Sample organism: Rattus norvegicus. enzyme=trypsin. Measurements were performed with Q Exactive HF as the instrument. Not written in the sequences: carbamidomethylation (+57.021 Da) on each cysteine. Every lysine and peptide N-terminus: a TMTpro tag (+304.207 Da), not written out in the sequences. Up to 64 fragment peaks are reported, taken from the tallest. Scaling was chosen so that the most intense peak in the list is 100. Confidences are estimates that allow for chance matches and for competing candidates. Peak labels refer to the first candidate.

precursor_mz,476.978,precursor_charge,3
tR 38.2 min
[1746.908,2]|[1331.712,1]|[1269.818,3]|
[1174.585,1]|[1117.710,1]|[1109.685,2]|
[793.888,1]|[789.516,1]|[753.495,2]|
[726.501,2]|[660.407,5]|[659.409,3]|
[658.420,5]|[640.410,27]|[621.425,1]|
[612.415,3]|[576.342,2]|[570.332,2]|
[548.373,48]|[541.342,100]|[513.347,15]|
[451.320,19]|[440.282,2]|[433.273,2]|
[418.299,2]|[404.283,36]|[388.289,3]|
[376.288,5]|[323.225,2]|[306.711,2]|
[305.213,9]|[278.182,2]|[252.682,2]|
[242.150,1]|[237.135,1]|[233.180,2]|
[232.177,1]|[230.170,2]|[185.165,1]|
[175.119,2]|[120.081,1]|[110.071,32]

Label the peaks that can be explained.
110.071 -> immonium H, 237.135 -> internal HV, 242.150 -> internal IQ, 305.213 -> tag ion, 376.288 -> a1, 404.283 -> b1, 451.320 -> y1, 513.347 -> a2, 541.342 -> b2, 548.373 -> y2, 612.415 -> a3, 640.410 -> b3, 658.420 -> y3-H2O, 659.409 -> y3-NH3, 753.495 -> b4, 789.516 -> y4

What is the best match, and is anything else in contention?
- VHVIQPK (99%)

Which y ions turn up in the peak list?
y1, y2 and y4.